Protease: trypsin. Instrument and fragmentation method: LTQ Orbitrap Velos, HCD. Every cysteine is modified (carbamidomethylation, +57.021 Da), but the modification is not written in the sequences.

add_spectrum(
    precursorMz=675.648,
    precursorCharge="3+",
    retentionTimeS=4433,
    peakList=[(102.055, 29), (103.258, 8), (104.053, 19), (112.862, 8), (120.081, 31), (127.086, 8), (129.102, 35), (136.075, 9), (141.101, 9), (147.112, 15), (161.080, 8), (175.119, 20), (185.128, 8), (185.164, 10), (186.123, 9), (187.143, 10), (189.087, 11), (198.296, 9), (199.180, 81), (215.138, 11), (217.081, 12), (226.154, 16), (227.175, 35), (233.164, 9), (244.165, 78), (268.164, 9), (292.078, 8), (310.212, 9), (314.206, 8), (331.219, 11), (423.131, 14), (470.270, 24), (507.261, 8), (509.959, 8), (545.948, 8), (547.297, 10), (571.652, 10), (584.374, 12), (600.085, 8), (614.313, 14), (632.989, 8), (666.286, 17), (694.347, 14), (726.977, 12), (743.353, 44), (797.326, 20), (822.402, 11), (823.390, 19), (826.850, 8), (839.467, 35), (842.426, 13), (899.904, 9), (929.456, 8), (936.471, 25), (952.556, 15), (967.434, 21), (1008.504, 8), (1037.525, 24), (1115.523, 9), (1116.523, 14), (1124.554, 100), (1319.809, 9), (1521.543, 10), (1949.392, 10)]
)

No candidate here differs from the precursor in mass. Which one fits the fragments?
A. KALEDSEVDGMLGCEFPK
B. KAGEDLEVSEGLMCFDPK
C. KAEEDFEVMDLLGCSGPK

The answer is B. Matched ions (b and y): 2 for A, 10 for B and 2 for C.

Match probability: 99%
Identified fragments: 147.112 [y1], 244.165 [y2], 666.286 [y5], 797.326 [y6], 967.434 [y8], 614.313 [b6], 743.353 [b7], 842.426 [b8], 929.456 [b9], 1115.523 [b11], 129.102 [y1-18], 226.154 [y2-18], 120.081 [b3-18(2+)], 423.131 [internal CFD], 102.055 [immonium E], 104.053 [immonium M]